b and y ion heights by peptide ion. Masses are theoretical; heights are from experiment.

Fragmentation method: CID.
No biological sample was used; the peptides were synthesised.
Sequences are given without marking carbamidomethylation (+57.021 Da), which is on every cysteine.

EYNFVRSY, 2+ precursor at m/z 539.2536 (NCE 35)
182.081 : 38 y1+;
269.113 : 11 y2+;
293.113 : 3 b2+;
393.201 : 4 y6++;
407.156 : 4 b3+;
425.214 : 51 y3+;
448.717 : 100 b7++;
474.732 : 1 y7++;
524.283 : 46 y4+;
554.225 : 2 b4+;
653.293 : 3 b5+;
671.351 : 10 y5+;
785.394 : 10 y6+;
809.394 : 4 b6+;
896.426 : 56 b7+

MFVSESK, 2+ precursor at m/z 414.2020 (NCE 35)
234.145 : 11 y2+;
279.116 : 42 b2+;
363.187 : 1 y3+;
378.185 : 10 b3+;
450.219 : 21 y4+;
549.288 : 100 y5+;
594.259 : 3 b5+;
696.356 : 35 y6+

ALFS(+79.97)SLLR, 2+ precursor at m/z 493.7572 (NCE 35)
175.119 : 21 y1+;
185.128 : 27 b2+;
244.663 : 3 y4++;
288.203 : 26 y2+;
328.162 : 6 y5++;
332.197 : 12 b3+;
401.287 : 13 y3+;
401.697 : 100 y6++;
458.239 : 19 y7++;
488.319 : 9 y4+;
586.227 : 5 b5+;
655.317 : 27 y5+;
699.311 : 6 b6+;
802.386 : 73 y6+;
812.395 : 6 b7+

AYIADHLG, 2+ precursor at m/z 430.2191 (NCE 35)
221.108 : 2 y4++;
235.108 : 53 b2+;
313.169 : 10 y6++;
326.182 : 2 y3+;
348.192 : 26 b3+;
392.703 : 5 b7++;
394.701 : 3 y7++;
419.229 : 9 b4+;
441.209 : 11 y4+;
512.246 : 62 y5+;
625.330 : 100 y6+;
671.315 : 2 b6+

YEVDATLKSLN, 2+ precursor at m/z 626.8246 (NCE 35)
246.145 : 5 y2+;
293.113 : 67 b2+;
333.177 : 5 y3+;
392.182 : 20 b3+;
460.740 : 2 b8++;
461.272 : 38 y4+;
480.772 : 11 y9++;
504.256 : 10 b9++;
507.209 : 14 b4+;
545.293 : 3 y10++;
560.798 : 36 b10++;
574.356 : 40 y5+;
578.246 : 18 b5+;
675.404 : 58 y6+;
679.293 : 12 b6+;
746.441 : 36 y7+;
792.377 : 22 b7+;
861.468 : 79 y8+;
920.472 : 13 b8+;
960.536 : 100 y9+;
1007.504 : 19 b9+;
1089.579 : 2 y10+;
1120.589 : 75 b10+

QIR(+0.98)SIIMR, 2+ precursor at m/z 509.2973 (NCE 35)
175.119 : 5 y1+;
242.150 : 3 b2+;
306.159 : 5 y2+;
388.726 : 1 y6++;
399.235 : 3 b3+;
419.243 : 6 y3+;
422.241 : 3 b7++;
445.268 : 100 y7++;
532.328 : 3 y4+;
599.351 : 2 b5+;
619.360 : 13 y5+;
712.435 : 5 b6+;
776.445 : 7 y6+;
843.476 : 7 b7+

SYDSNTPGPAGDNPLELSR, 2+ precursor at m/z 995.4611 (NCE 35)
375.235 : 4 y3+;
504.278 : 3 y4+;
567.205 : 1 b5+;
584.801 : 1 y11++;
613.312 : 3 y12++;
661.839 : 14 y13++;
668.252 : 7 b6+;
712.362 : 4 y14++;
714.414 : 11 y6+;
769.384 : 1 y15++;
812.900 : 4 y16++;
828.457 : 13 y7+;
870.413 : 10 y17++;
943.484 : 3 y8+;
951.945 : 1 y18++;
1000.506 : 6 y9+;
1071.543 : 1 y10+;
1162.465 : 5 b12+;
1168.596 : 11 y11+;
1225.617 : 5 y12+;
1276.508 : 5 b13+;
1322.670 : 100 y13+;
1423.718 : 7 y14+;
1486.645 : 2 b15+;
1537.760 : 1 y15+;
1615.687 : 5 b16+;
1728.771 : 4 b17+;
1815.803 : 1 b18+

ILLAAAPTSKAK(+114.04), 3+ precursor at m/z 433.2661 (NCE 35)
227.175 : 53 b2+;
230.648 : 1 y3++;
261.156 : 5 y1+;
274.164 : 1 y4++;
332.193 : 3 y2+;
340.259 : 13 b3+;
373.214 : 44 y6++;
408.732 : 14 y7++;
411.297 : 14 b4+;
444.251 : 10 y8++;
460.288 : 5 y3+;
479.769 : 24 y9++;
482.334 : 5 b5+;
483.803 : 4 b10++;
519.321 : 5 b11++;
536.311 : 100 y10++;
547.320 : 5 y4+;
553.371 : 9 b6+;
592.854 : 18 y11++;
648.367 : 3 y5+;
650.424 : 1 b7+;
745.420 : 11 y6+

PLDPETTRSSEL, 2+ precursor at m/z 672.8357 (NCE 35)
211.144 : 4 b2+;
326.171 : 40 b3+;
455.735 : 1 b8++;
499.251 : 1 b9++;
510.254 : 10 y9++;
542.767 : 8 b10++;
552.266 : 4 b5+;
567.767 : 9 y10++;
591.310 : 4 y5+;
607.288 : 24 b11++;
624.309 : 1 y11++;
653.314 : 2 b6+;
692.357 : 6 y6+;
754.362 : 1 b7+;
793.405 : 9 y7+;
910.463 : 3 b8+;
922.448 : 3 y8+;
997.495 : 1 b9+;
1019.500 : 100 y9+;
1084.527 : 2 b10+;
1134.527 : 38 y10+;
1247.611 : 3 y11+

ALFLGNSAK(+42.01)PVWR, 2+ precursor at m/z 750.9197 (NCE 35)
332.197 : 5 b3+;
361.198 : 7 y2+;
399.735 : 1 y6++;
445.281 : 4 b4+;
460.267 : 1 y3+;
502.302 : 4 b5+;
557.319 : 100 y4+;
585.325 : 8 y10++;
616.345 : 3 b6+;
658.859 : 14 y11++;
703.377 : 4 b7+;
715.401 : 2 y12++;
727.425 : 24 y5+;
774.414 : 4 b8+;
798.462 : 14 y6+;
885.494 : 10 y7+;
944.520 : 54 b9+;
999.537 : 10 y8+;
1056.558 : 21 y9+;
1140.641 : 7 b11+;
1169.643 : 3 y10+;
1326.720 : 7 b12+

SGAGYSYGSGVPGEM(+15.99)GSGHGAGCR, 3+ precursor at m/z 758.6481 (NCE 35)
273.119 : 1 b4+;
392.171 : 2 y3+;
436.183 : 6 b5+;
503.203 : 2 y10++;
520.230 : 3 y5+;
523.215 : 3 b6+;
596.235 : 3 y12++;
644.761 : 100 y13++;
657.289 : 2 y6+;
686.278 : 5 b7+;
694.296 : 10 y14++;
714.310 : 5 y7+;
722.806 : 27 y15++;
743.299 : 5 b8+;
766.322 : 3 y16++;
794.833 : 58 y17++;
830.332 : 3 b9+;
858.364 : 2 y9+;
876.365 : 41 y18++;
877.857 : 9 b19++;
887.353 : 2 b10+;
919.881 : 75 y19++;
941.887 : 1 b21++;
986.421 : 11 b11+;
1001.413 : 9 y20++;
1005.399 : 1 y10+;
1029.923 : 10 y21++;
1050.413 : 1 b23++;
1065.442 : 2 y22++;
1288.516 : 5 y13+

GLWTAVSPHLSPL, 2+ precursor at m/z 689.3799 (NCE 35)
229.155 : 9 y2+;
357.192 : 2 b3+;
458.240 : 5 b4+;
511.287 : 19 y10++;
529.277 : 16 b5+;
566.330 : 6 y5+;
604.327 : 13 y11++;
623.833 : 3 b12++;
628.345 : 61 b6+;
660.869 : 1 y12++;
663.382 : 26 y6+;
715.377 : 13 b7+;
750.414 : 100 y7+;
849.483 : 45 y8+;
920.520 : 11 y9+;
1021.568 : 8 y10+;
1062.573 : 1 b10+;
1149.605 : 27 b11+